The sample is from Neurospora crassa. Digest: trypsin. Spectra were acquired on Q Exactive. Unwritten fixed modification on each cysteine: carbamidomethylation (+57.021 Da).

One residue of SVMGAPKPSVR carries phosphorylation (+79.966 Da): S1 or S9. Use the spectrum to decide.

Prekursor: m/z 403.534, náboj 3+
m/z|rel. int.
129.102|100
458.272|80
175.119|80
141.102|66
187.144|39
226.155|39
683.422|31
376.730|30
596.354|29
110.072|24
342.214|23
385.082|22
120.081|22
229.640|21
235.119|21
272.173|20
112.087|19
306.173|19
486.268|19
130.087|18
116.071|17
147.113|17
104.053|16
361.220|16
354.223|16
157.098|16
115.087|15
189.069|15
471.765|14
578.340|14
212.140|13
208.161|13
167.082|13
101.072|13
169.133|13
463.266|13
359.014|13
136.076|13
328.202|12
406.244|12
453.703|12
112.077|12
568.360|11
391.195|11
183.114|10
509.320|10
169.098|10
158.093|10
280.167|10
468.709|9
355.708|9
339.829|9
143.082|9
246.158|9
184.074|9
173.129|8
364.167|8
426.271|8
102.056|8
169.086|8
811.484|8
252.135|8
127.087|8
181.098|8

The site is S1, that is, S(ph)VMGAPKPSVR. The fragment evidence, y6^2 at 342.214, y4 at 458.272 and y6 at 683.422, agrees with S1 but not with S9.

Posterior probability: 99%
Peak labels: 458.27 y4, 175.12 y1, 683.42 y6, 342.21 y6^2, 229.64 y4^2, 112.09 immonium R-NH3, 104.05 immonium M, 361.22 y3, 471.77 y9^2, 406.24 y8^2, 568.36 y5-H2O, 169.10 b2-H3PO4, 158.09 y1-NH3, 811.48 y8